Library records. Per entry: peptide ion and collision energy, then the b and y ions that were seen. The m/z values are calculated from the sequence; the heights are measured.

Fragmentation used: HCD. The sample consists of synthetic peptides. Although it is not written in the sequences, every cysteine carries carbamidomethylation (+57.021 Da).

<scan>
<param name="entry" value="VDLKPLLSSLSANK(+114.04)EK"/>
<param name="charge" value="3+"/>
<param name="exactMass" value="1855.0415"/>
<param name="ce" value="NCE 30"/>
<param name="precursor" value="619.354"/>
<mz_array>790.405 703.373 632.336 953.567 903.489 779.503 666.419 215.103 518.293 395.706 700.891 990.521 866.535 1077.553 878.994 147.113 328.187 390.255 452.248 764.938 821.480 276.155 456.282 433.771 1066.651 352.190 477.287 495.764 539.280 577.345 1400.774</mz_array>
<intensity_array>100.0 37.0 30.0 30.0 17.0 16.0 14.0 12.0 11.0 10.0 10.0 10.0 9.0 9.0 7.0 5.0 5.0 5.0 5.0 5.0 5.0 4.0 4.0 3.0 3.0 2.0 2.0 2.0 2.0 2.0 2.0</intensity_array>
<label>"y6" "y5" "y4" "b9" "y7" "b7" "b6" "b2" "y3" "y6++" "y12++" "y8" "b8" "y9" "y15++" "y1" "b3" "b7++" "y7++" "y13++" "y14++" "y2" "b4" "b8++" "b10" "y5++" "b9++" "y8++" "y9++" "b11++" "y12"</label>
</scan>

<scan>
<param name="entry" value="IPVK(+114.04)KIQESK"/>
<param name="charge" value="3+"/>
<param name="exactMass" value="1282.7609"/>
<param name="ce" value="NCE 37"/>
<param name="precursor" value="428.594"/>
<mz_array>234.145 732.425 604.330 147.113 974.563 491.246 585.846 487.785 537.319 363.187 1073.631 680.445 211.144</mz_array>
<intensity_array>100.0 71.0 54.0 43.0 43.0 32.0 31.0 29.0 23.0 22.0 16.0 12.0 8.0</intensity_array>
<label>"y2" "y6" "y5" "y1" "y7" "y4" "y9++" "y7++" "y8++" "y3" "y8" "b5" "b2"</label>
</scan>

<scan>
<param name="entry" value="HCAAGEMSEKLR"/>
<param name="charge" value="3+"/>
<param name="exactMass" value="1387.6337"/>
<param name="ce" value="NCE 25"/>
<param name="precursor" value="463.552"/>
<mz_array>626.235 626.295 632.373 382.210 546.279 298.097 545.341 316.690 416.298 497.193 763.413 510.761 440.171 757.276 475.242 288.203 175.119 949.477 208.653 369.134 1020.514 313.621 273.174 422.657 446.731 844.308 973.350 220.589 607.768 892.456 249.100 379.141</mz_array>
<intensity_array>100.0 95.0 79.0 66.0 63.0 33.0 32.0 30.0 27.0 24.0 20.0 17.0 15.0 15.0 14.0 12.0 11.0 10.0 7.0 7.0 7.0 5.0 4.0 4.0 4.0 4.0 4.0 3.0 3.0 3.0 2.0 2.0</intensity_array>
<label>"b6" "y11++" "y5" "y6++" "y10++" "b2" "y4" "y5++" "y3" "b5" "y6" "y9++" "b4" "b7" "y8++" "y2" "y1" "y8" "y3++" "b3" "y9" "b6++" "y4++" "b8++" "y7++" "b8" "b9" "b4++" "b11++" "y7" "b5++" "b7++"</label>
</scan>